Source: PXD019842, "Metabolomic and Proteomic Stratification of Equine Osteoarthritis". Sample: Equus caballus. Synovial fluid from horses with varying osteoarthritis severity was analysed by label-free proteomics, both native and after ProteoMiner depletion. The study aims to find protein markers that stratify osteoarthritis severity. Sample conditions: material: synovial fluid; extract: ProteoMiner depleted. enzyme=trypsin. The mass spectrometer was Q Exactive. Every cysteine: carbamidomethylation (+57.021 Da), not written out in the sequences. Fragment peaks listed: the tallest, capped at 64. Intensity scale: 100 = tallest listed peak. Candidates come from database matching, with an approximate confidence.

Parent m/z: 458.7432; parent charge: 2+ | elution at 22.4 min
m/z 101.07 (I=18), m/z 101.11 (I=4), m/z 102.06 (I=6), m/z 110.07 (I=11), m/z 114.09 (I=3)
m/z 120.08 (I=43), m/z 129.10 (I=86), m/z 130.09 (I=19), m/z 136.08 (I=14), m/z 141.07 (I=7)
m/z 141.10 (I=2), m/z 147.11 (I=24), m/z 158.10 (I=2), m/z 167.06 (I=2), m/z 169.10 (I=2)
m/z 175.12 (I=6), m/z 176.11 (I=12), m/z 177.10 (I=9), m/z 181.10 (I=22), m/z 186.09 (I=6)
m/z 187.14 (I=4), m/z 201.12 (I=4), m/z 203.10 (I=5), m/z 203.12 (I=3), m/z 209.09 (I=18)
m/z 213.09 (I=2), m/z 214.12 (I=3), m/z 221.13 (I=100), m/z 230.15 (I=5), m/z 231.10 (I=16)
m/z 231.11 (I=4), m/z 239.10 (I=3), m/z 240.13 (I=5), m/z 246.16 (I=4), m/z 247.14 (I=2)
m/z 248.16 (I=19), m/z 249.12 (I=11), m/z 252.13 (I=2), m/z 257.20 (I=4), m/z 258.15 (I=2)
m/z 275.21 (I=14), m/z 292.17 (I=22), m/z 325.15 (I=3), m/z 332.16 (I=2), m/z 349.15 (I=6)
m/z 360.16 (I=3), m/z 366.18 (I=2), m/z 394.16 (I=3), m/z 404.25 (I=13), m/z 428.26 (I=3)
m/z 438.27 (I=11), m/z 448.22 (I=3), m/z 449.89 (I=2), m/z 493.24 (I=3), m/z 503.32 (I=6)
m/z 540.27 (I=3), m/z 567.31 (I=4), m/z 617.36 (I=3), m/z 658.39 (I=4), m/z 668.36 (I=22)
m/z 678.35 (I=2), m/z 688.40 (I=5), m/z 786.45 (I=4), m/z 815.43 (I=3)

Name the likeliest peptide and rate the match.
* TFTEYKK	0.99

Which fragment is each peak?
147.11 is y1, 275.21 is y2, 438.27 is y3, 567.31 is y4, 668.36 is y5, 815.43 is y6, 249.12 is b2, 129.10 is y1-H2O, 130.09 is y1-NH3, 257.20 is y2-H2O, 231.11 is b2-H2O, 332.16 is b3-H2O, 221.13 is a2, 203.10 is TE-CO internal, 213.09 is TE-H2O internal, 231.10 is TE internal, 292.17 is YK internal, 394.16 is TEY internal, 101.11 is imm K, 102.06 is imm E, 120.08 is imm F, 136.08 is imm Y

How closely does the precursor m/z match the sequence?
Using the theoretical m/z of 458.7424, one obtains an error of +1.8 ppm.